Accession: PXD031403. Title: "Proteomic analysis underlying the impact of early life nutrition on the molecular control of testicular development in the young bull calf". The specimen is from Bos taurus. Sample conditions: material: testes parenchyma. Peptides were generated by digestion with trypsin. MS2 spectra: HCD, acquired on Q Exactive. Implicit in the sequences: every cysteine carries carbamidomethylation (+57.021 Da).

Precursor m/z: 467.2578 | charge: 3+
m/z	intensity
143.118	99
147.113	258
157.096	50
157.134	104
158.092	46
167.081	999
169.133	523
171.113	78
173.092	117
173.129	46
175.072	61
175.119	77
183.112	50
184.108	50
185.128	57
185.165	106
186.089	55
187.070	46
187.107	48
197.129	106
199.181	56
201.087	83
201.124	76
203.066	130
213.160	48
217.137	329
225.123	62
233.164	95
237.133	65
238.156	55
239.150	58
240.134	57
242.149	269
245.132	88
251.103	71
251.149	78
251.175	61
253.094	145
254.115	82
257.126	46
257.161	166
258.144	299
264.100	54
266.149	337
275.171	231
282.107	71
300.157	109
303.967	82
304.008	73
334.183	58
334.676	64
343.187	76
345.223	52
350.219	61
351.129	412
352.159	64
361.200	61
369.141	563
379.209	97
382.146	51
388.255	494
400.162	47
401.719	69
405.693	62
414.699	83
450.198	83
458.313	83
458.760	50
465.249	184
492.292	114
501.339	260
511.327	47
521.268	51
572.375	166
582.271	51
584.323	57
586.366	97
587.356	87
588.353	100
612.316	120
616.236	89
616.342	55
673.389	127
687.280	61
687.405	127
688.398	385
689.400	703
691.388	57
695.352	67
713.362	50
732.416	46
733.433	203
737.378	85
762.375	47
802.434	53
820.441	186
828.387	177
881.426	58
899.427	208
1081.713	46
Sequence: LVHDFTDAIIQK
Reliability: 0.99
Modifications: none | Chemical formula: C64H102N16O19 | Stretches of unproven order: L1-V2
Matched peaks:
ion	m/z
y1	147.113
a2	185.165
b2	213.160
y4++	251.175
y2-H2O	257.161
y2-NH3	258.144
y2	275.171
int. DAI	300.157
b3	350.219
int. VHD	352.159
y3	388.255
int. HDF	400.162
b7-H2O++	405.693
b7++	414.699
b4	465.249
y4	501.339
y5	572.375
a5	584.323
b5	612.316
y6	687.405
b6-H2O	695.352
b6	713.362
b7	828.387
b8	899.427